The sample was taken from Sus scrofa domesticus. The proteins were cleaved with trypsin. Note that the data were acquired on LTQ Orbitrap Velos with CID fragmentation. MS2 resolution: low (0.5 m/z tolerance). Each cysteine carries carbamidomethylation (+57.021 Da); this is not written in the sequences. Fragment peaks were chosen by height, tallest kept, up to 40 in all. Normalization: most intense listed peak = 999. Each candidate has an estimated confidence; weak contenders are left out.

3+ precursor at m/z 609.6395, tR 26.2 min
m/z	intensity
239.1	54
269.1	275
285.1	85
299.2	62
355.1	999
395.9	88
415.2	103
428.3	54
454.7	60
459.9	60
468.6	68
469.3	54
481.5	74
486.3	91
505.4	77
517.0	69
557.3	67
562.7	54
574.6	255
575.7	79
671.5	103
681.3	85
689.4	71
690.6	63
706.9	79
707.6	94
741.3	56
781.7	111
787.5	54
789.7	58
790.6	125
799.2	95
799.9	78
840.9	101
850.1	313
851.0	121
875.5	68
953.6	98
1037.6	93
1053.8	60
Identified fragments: 850.1 [y16++]; 269.1 [b3-H2O+]; 574.6 [y5+]; 790.6 [y7+]; 415.2 [b4+]; 671.5 [y12++ or y6-H2O+]; 840.9 [b16++ or y16-H2O++]; 953.6 [y8+]; 799.2 [y15++]; 1037.6 [b10+]; 486.3 [b5+]; 395.9 [y7++]; 575.7 [y5+ isotope]; 706.9 [y13++]; 689.4 [y6+]; 787.5 [b8+]
Match: KTGQAPGFSYTDANKNK
Conf.: confident
Intensity explained: 43%; Bond coverage: 9 of 16